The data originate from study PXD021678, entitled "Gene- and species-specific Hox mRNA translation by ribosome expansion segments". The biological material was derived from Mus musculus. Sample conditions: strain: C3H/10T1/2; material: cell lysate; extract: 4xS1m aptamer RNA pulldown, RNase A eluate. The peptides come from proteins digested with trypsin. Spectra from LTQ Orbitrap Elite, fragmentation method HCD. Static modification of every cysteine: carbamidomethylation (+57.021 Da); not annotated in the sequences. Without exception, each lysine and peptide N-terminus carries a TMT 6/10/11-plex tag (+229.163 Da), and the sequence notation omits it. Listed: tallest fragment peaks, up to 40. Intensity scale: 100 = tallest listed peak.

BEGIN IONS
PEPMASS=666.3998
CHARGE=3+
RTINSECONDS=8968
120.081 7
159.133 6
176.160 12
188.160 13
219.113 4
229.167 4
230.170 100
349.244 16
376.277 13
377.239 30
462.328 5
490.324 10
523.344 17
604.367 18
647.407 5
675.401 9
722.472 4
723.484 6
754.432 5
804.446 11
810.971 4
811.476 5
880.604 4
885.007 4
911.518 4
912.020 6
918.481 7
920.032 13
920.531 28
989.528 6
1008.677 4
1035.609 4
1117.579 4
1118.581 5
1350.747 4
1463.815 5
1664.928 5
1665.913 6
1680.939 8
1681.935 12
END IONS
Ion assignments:
  376.277 y1
  523.344 y2
  880.604 y3
  1008.677 y4
  754.432 y9++
  810.971 y10++
  377.239 b1
  490.324 b2
  604.367 b3
  675.401 b4
  804.446 b5
  918.481 b6
  989.528 b7
  1117.579 b8
  349.244 a1
  462.328 a2
  647.407 a4
  120.081 F immonium
  230.170 whole tag
  811.476 y10++ iso1
  1118.581 b8 iso1
Possible sequences:
1. FLNAENAQKFK	99%
PTMs: only the fixed ones; Elemental formula: C84[13C]12H152N19[15N]3O23; Theoretical neutral mass: 1996.1714 Da; Precursor error: +3.1 ppm; Explained intensity: 66%; Taxon: Mus musculus; Observed mass: 1996.178 Da; Order not fixed by the main ion series: none